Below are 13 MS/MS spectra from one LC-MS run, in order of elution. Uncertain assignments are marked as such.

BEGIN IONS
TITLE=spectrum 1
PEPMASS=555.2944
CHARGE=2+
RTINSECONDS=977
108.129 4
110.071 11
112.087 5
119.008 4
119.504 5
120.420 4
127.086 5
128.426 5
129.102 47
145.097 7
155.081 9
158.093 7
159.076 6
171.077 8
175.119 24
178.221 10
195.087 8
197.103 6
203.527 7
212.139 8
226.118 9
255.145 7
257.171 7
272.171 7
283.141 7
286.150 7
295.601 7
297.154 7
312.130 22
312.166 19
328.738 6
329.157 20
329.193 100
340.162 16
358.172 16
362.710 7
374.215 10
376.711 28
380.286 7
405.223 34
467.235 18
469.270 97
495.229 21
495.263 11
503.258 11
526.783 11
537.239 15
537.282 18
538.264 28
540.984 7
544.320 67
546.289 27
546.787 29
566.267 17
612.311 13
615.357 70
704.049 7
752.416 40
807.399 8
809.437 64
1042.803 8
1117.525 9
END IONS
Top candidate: GDKGHAGLAGAR
Certainty: 0.99
Labelled peaks:
y1: 175.119
y4: 374.215
y6: 544.320
y7: 615.357
y8: 752.416
y8^2: 376.711
y9: 809.437
y9^2: 405.223
y10^2: 469.270
y11^2: 526.783
b4: 358.172
b5: 495.229
b6: 566.267
y1-NH3: 158.093
y3-NH3: 286.150
b3-H2O: 283.141
b4-H2O: 340.162
a5: 467.235
prec-H2O^2: 546.289
int GH: 195.087
imm H: 110.071
imm R-NH3: 112.087
prec-H2O^2+i: 546.787

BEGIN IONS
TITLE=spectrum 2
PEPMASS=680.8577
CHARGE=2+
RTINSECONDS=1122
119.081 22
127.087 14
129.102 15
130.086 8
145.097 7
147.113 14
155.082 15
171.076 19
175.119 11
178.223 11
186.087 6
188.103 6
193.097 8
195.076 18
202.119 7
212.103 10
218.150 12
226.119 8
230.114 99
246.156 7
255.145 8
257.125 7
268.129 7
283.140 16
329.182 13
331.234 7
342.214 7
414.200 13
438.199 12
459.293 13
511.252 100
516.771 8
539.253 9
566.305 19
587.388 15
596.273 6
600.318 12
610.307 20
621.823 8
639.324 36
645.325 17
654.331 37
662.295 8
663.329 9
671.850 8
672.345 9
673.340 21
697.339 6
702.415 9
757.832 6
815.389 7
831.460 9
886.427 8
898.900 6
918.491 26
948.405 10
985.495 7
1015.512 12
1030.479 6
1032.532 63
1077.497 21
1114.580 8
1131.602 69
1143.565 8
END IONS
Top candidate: TQVNSEDKGALAK
Certainty: 0.99
Labelled peaks:
y1: 147.113
y2: 218.150
y3: 331.234
y5: 459.293
y6: 587.388
y7: 702.415
y8: 831.460
y9: 918.491
y10: 1032.532
y10^2: 516.771
y11: 1131.602
y11^2: 566.305
b2: 230.114
b3: 329.182
b10: 1030.479
b11: 1143.565
y1-H2O: 129.102
y1-NH3: 130.086
y10-NH3: 1015.512
y11-NH3: 1114.580
y12-NH3^2: 621.823
b2-H2O: 212.103
a2: 202.119
prec-H2O^2: 671.850
prec-NH3^2: 672.345

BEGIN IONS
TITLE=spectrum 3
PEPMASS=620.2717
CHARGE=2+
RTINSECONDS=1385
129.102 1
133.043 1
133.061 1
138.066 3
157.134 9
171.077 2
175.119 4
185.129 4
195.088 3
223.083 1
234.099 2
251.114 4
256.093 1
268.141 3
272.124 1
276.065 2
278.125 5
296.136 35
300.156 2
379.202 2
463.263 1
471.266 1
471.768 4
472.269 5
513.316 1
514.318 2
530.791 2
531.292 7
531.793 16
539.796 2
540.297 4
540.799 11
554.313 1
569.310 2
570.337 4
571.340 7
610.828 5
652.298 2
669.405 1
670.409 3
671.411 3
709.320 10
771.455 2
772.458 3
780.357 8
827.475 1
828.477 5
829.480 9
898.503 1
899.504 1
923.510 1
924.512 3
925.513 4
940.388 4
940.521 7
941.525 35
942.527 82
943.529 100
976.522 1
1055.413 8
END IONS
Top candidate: ALDC[+57.0215]AGGSETMK
Certainty: 0.90
Labelled peaks:
y3: 379.202
y6: 652.298
y7: 709.320
y8: 780.357
y9: 940.388
y10: 1055.413
b2: 185.129
b3: 300.156
y1-H2O: 129.102
a2: 157.134
imm C(cam): 133.043

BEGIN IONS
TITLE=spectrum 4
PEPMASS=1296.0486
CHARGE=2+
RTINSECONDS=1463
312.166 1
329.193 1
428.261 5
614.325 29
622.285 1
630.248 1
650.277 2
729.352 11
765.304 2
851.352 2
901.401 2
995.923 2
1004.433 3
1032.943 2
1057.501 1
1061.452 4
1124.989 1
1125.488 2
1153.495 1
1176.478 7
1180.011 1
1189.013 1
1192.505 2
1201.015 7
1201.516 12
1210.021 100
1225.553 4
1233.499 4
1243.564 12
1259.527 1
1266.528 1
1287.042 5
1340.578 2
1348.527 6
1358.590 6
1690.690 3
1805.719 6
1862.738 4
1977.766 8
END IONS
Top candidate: GDP[+15.9949]GPSGPP[+15.9949]GPP[+15.9949]GDDGERGDDGEVGPR
Certainty: 0.65
Labelled peaks:
y3: 329.193
y4: 428.261
y6: 614.325
y7: 729.352
y9: 901.401
y10: 1057.501
y12: 1243.564
y13: 1358.590
y20^2: 1004.433
y21^2: 1032.943
y23^2: 1124.989
y24^2: 1153.495
y25^2: 1210.021
b10: 851.352
b12: 1061.452
b14: 1233.499
b15: 1348.527
b18: 1690.690
b20: 1862.738
b21: 1977.766
y3-NH3: 312.166
y12-H2O: 1225.553
y13-H2O: 1340.578
y20-NH3^2: 995.923
y25-H2O^2: 1201.015
y25-NH3^2: 1201.516
prec-H2O^2: 1287.042
y23^2+i: 1125.488

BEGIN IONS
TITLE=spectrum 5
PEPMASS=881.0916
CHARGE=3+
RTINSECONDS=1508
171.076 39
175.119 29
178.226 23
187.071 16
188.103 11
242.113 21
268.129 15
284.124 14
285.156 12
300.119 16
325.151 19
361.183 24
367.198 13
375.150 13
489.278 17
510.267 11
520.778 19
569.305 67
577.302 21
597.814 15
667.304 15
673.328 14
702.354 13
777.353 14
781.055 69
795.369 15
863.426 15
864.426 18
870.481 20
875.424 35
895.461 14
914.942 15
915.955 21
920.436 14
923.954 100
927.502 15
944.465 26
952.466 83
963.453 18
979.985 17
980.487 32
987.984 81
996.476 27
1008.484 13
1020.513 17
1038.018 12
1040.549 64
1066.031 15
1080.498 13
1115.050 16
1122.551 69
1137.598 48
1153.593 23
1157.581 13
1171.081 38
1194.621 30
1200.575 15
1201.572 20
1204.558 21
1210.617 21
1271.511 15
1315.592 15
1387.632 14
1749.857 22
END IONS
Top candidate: GEGGPP[+15.9949]GVAGPP[+15.9949]GGSGP[+15.9949]AGPP[+15.9949]GPQGVKGER
Certainty: 0.70
Labelled peaks:
y1: 175.119
y3: 361.183
y4: 489.278
y8: 870.481
y9: 927.502
y10: 1040.549
y10^2: 520.778
y11: 1137.598
y11^2: 569.305
y12: 1194.621
y12^2: 597.814
y19: 1749.857
y19^2: 875.424
y20^2: 923.954
y21^2: 952.466
y22^2: 987.984
y24^2: 1066.031
y25^2: 1122.551
y26^2: 1171.081
b2: 187.071
b8: 667.304
b10: 795.369
y20-H2O^2: 914.942
b10-H2O: 777.353
int P[+15.9949]G: 171.076
int GP[+15.9949]A: 242.113
int GPP[+15.9949]: 268.129
int QGV: 285.156
int GGPP[+15.9949]: 325.151
int PP[+15.9949]GV: 367.198

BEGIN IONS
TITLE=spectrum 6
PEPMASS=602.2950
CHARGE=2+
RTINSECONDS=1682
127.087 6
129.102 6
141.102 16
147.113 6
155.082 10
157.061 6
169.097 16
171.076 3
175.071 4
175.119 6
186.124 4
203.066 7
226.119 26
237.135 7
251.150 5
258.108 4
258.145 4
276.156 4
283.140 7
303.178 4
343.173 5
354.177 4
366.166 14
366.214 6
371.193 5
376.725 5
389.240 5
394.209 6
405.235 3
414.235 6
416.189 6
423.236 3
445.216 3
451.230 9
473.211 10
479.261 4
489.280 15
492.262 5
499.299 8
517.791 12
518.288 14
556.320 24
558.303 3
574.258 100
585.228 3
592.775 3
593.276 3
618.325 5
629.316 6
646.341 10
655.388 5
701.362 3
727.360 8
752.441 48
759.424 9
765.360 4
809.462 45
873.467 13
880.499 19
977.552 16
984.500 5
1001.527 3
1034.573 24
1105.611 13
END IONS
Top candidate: SDQNLQELEK
Certainty: 0.90
Labelled peaks:
y1: 147.113
y2: 276.156
y3: 389.240
y5: 646.341
y6: 759.424
y7: 873.467
y8: 1001.527
b2: 203.066
y1-H2O: 129.102
y2-H2O: 258.145
y5-NH3: 629.316
y8-NH3: 984.500
y8-H2O^2: 492.262
a2: 175.071

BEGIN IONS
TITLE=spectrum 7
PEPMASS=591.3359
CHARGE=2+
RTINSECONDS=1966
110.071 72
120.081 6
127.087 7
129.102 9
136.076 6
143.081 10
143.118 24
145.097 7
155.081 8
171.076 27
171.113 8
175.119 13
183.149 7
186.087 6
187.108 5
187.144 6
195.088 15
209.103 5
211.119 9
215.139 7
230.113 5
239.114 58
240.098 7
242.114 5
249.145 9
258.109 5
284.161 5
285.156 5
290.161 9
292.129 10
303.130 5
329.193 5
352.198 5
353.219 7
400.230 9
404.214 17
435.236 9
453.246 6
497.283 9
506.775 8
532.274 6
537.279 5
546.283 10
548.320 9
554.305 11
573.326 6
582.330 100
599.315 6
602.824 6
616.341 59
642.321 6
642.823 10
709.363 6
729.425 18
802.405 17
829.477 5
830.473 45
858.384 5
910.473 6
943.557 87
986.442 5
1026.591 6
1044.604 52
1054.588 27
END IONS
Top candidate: HTLTLPSSGLR
Certainty: 0.99
Labelled peaks:
y1: 175.119
y6: 616.341
y7: 729.425
y8: 830.473
y9: 943.557
y10: 1044.604
b2: 239.114
b3: 352.198
b4: 453.246
y6-NH3: 599.315
y10-H2O: 1026.591
b4-H2O: 435.236
b5-H2O: 548.320
a2: 211.119
prec-H2O^2: 582.330
int GL-CO: 143.118
int GL: 171.113
int TL-CO: 187.144
int TL: 215.139
imm H: 110.071

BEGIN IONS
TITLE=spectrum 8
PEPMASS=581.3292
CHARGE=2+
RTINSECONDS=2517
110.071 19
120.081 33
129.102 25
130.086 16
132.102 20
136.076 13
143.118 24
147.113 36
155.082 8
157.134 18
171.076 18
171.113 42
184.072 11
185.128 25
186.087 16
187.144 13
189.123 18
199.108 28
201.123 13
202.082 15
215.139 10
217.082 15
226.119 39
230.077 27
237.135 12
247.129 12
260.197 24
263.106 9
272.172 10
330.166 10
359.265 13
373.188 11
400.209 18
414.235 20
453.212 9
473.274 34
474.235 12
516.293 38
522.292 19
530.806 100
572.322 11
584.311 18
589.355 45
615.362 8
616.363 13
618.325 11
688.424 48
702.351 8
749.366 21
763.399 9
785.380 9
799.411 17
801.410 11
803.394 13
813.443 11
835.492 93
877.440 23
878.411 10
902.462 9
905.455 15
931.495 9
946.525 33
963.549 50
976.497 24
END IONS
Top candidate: TPQFVTEVIK
Certainty: 0.99
Labelled peaks:
y1: 147.113
y2: 260.197
y3: 359.265
y5: 589.355
y6: 688.424
y7: 835.492
y8: 963.549
y9^2: 530.806
b2: 199.108
b4: 474.235
b7: 803.394
b8: 902.462
y1-H2O: 129.102
y1-NH3: 130.086
y8-NH3: 946.525
y8-H2O^2: 473.274
y9-NH3^2: 522.292
b7-H2O: 785.380
a2: 171.113
prec-H2O^2: 572.322
int VT: 201.123
int PQ: 226.119
int VTE: 330.166
int PQF: 373.188
int PQFVTE: 702.351
imm F: 120.081

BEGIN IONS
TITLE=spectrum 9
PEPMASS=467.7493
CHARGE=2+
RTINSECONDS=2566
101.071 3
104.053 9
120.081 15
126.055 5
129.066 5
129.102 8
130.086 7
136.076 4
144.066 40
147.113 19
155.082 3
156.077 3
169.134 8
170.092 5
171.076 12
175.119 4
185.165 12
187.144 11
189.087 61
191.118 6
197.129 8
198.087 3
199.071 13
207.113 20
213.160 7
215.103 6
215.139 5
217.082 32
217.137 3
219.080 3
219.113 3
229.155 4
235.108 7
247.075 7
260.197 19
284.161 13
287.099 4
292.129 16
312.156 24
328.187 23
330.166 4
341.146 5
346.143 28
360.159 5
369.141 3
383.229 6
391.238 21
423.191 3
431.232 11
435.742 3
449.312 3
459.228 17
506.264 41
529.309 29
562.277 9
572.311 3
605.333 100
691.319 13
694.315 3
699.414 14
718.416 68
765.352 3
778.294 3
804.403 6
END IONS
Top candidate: DTIVDMIK
Certainty: 0.99
Labelled peaks:
y1: 147.113
y2: 260.197
y3: 391.238
y4: 506.264
y5: 605.333
y6: 718.416
b2: 217.082
b3: 330.166
y1-H2O: 129.102
y1-NH3: 130.086
b2-H2O: 199.071
b3-H2O: 312.156
a2: 189.087
int IV-CO: 185.165
int TI-CO: 187.144
int TI-H2O: 197.129
int IV: 213.160
int VD: 215.103
int TI: 215.139
int DM-CO: 219.080
int DM: 247.075
int IVD: 328.187
int VDM: 346.143
int DMI: 360.159
int IVDM: 459.228
imm M: 104.053

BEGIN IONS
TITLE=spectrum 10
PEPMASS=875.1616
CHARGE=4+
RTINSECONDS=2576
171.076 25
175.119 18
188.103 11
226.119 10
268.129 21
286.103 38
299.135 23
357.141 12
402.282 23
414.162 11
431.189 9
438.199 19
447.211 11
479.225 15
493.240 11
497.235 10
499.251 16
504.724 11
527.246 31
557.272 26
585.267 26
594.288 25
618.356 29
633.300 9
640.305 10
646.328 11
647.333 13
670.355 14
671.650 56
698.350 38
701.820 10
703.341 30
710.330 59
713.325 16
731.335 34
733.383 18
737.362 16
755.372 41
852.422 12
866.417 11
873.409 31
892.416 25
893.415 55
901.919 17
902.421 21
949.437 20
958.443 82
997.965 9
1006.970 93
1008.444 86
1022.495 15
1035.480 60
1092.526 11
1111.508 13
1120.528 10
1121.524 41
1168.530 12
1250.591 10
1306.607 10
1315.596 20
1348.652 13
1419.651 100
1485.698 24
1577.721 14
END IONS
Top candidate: GFP[+15.9949]GDAGLP[+15.9949]GPP[+15.9949]GFLGPP[+15.9949]GPAGTP[+15.9949]GQIDC[+57.0215]DTDVKR
Certainty: 0.60
Labelled peaks:
y1: 175.119
y3: 402.282
y5: 618.356
y6: 733.383
y7: 893.415
y7^2: 447.211
y8: 1008.444
y8^2: 504.724
y9: 1121.524
y11: 1306.607
y12: 1419.651
y12^2: 710.330
y14: 1577.721
y16^2: 873.409
y17^2: 901.919
y18^2: 958.443
y19^2: 1006.970
y19^3: 671.650
y20^2: 1035.480
y24^2: 1250.591
y25^3: 866.417
b8: 731.335
b12: 1111.508
b13: 1168.530
b14: 1315.596
b16: 1485.698
y12-NH3^2: 701.820
y18-H2O^2: 949.437
y19-H2O^2: 997.965
b8-H2O: 713.325
a8: 703.341
int P[+15.9949]G: 171.076
int GPA: 226.119
int P[+15.9949]GP: 268.129
int P[+15.9949]GD: 286.103
int P[+15.9949]GQ: 299.135
int P[+15.9949]GDA: 357.141
int P[+15.9949]GDAG: 414.162
int P[+15.9949]GPP[+15.9949]G: 438.199
int PP[+15.9949]GPAG: 493.240
int P[+15.9949]GPAGT: 497.235
int P[+15.9949]GQID: 527.246
int P[+15.9949]GPP[+15.9949]GF: 585.267
y17^2+i: 902.421

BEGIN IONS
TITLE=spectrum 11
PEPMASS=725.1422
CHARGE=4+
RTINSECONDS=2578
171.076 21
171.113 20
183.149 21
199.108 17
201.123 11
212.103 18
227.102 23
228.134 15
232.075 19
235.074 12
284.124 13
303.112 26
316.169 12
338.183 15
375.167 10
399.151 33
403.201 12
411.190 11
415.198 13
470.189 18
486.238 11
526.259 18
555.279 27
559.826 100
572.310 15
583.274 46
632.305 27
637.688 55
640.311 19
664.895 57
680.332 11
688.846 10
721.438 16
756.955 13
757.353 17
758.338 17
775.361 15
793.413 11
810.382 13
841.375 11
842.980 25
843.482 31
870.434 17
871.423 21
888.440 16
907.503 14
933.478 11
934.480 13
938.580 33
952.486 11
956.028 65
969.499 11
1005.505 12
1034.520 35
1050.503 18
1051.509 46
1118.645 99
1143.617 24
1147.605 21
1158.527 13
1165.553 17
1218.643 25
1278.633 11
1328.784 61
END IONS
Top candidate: NSTLNTSGLVPEGDALPIPGAHRPGVVTK
Certainty: 0.90
Labelled peaks:
y11: 1118.645
y11^2: 559.826
y13: 1328.784
y13^2: 664.895
y14^2: 721.438
y15^2: 756.955
y17^2: 842.980
y18^2: 907.503
y19^2: 956.028
y19^3: 637.688
b8: 775.361
b9: 888.440
b8-H2O: 757.353
b8-NH3: 758.338
b9-H2O: 870.434
b9-NH3: 871.423
b10-H2O: 969.499
int GL: 171.113
int PE-CO: 199.108
int VT: 201.123
int PE: 227.102
int LN: 228.134
int PEG: 284.124
int PEGD: 399.151
int PEGDA: 470.189
int PEGDAL: 583.274
y17^2+i: 843.482

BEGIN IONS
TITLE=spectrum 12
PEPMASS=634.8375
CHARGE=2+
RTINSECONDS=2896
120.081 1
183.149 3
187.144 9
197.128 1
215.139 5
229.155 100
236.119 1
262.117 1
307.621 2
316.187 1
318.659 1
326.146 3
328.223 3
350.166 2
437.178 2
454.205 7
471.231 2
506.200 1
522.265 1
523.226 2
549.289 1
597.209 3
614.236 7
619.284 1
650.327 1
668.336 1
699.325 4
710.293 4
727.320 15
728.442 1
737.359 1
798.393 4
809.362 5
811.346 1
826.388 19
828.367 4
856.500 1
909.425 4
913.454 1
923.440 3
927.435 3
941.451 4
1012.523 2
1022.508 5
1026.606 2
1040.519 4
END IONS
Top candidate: TLPGGNQC[+57.0215]IVPI
Certainty: 0.90
Labelled peaks:
y2: 229.155
y3: 328.223
b2: 215.139
b7: 668.336
b8: 828.367
b9: 941.451
b10: 1040.519
b2-H2O: 197.128
b6-H2O: 522.265
b7-H2O: 650.327
b8-NH3: 811.346
b9-H2O: 923.440
b10-H2O: 1022.508
a2: 187.144
a9: 913.454
a10: 1012.523
int PGGN: 326.146
int PGGNQ: 454.205
int PGGNQC[+57.0215]: 614.236

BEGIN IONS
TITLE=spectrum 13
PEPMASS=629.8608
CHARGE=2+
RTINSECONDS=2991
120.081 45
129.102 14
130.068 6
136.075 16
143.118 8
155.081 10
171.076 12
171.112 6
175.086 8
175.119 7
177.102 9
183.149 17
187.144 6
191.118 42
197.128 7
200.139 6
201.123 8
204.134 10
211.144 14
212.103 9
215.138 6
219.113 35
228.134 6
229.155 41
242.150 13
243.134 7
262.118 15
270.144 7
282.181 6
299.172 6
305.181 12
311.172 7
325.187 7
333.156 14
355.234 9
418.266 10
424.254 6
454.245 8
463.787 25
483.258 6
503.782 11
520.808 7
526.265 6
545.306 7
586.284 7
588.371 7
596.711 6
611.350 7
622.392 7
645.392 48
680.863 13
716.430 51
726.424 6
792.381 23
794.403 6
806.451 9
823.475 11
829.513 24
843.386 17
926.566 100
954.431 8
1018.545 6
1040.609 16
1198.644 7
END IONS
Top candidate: AFNPLAGGLLTGK
Certainty: 0.99
Labelled peaks:
y2: 204.134
y3: 305.181
y4: 418.266
y6: 588.371
y7: 645.392
y8: 716.430
y9: 829.513
y10: 926.566
y10^2: 463.787
y11: 1040.609
y11^2: 520.808
b2: 219.113
b3: 333.156
y1-H2O: 129.102
b5-NH3: 526.265
a2: 191.118
int GL-CO: 143.118
int GL: 171.112
int PL-CO: 183.149
int LT-CO: 187.144
int LT-H2O: 197.128
int PL: 211.144
int NP: 212.103
int LT: 215.138
int GGL: 228.134
int LAG: 242.150
int FN: 262.118
int PLA: 282.181
int LAGG: 299.172
int NPL: 325.187
imm F: 120.081

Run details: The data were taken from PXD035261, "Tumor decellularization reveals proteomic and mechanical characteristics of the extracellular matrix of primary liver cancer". Sampled organism(s): Homo sapiens. Enzyme: trypsin. MS instrument: Orbitrap Fusion Lumos | fragmentation: HCD.